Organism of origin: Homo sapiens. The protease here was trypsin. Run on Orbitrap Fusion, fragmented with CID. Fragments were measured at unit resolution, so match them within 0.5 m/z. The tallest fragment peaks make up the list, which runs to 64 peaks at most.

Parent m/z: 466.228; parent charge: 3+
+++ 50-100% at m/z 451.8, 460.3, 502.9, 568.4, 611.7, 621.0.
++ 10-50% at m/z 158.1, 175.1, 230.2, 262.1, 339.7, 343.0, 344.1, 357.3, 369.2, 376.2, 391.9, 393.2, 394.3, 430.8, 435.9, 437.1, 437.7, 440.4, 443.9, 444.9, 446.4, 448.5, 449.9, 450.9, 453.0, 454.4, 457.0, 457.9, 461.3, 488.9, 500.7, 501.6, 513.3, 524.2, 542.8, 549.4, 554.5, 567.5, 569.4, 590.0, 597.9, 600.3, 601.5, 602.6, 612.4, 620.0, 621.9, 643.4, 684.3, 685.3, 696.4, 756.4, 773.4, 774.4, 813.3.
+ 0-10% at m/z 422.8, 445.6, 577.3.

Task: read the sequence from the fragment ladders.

The precursor ion at m/z 466.228 carries charge 3+, so its neutral mass is 1395.662 Da.

Series: y; read from: C-terminus; start: water plus a proton (19.018):
y1 175.1: +156.1 = R
y2 262.1: +87.0 = S
y3 393.2: +131.1 = M
y4 524.2: +131.0 = M
y5 684.3: +160.1 = C(+57.02)
y6 813.3: +129.0 = E
MH+ - last y ion: 583.4 = a stretch of undetermined residues

So far the sequence reads [gap 583.4]EC[+57.0215]MMSR, with masses in place of the unread parts.

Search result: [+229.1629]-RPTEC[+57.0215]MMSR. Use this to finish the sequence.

583.4 Da is [+229.1629]-RPT, whose residues add up to 583.364.
Its calculated mass is 1395.662 Da, and the precursor gives 1395.662.

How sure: 99%
Peak labels:
- 158.1: y1-NH3
- 175.1: y1
- 262.1: y2
- 343.0: y5^2+
- 357.3: b4^2+
- 376.2: y3-NH3
- 393.2: y3
- 394.3: y3 isotope
- 460.3: parent-H2O^3+
- 502.9: b6^2+
- 524.2: y4
- 568.4: b7^2+
- 611.7: b8^2+
- 684.3: y5
- 685.3: y5 isotope
- 813.3: y6